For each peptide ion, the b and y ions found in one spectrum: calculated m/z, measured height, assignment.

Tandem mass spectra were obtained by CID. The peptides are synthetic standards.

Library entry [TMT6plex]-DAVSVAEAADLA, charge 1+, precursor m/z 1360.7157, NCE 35
peak 1158.584 / 100 b10
peak 1271.668 / 70 b11
peak 901.483 / 36 b7
peak 972.520 / 33 b8
peak 1043.557 / 26 b9
peak 701.403 / 17 b5
peak 772.440 / 17 b6
peak 602.335 / 11 b4
peak 515.303 / 6 b3
peak 945.489 / 2 y10
peak 416.234 / 1 b2
peak 1016.526 / 1 y11

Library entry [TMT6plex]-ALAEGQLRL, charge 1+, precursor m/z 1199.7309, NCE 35
peak 586.367 / 100 y5
peak 1068.636 / 71 b8
peak 799.451 / 69 b6
peak 912.535 / 54 b7
peak 614.371 / 36 b4
peak 485.328 / 21 b3
peak 414.291 / 17 b2
peak 671.393 / 15 b5
peak 899.531 / 7 y8
peak 786.447 / 6 y7
peak 715.410 / 3 y6
peak 401.287 / 1 y3
peak 529.346 / 1 y4

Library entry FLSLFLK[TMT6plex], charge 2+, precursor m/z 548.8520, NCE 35
peak 376.276 / 100 y1
peak 489.360 / 93 y2
peak 636.428 / 59 y3
peak 608.344 / 37 b5
peak 721.428 / 32 b6
peak 836.544 / 27 y5
peak 461.276 / 15 b4
peak 418.776 / 14 y5^2
peak 261.160 / 12 b2
peak 749.512 / 11 y4
peak 348.192 / 10 b3
peak 475.318 / 8 y6^2
peak 375.260 / 6 y4^2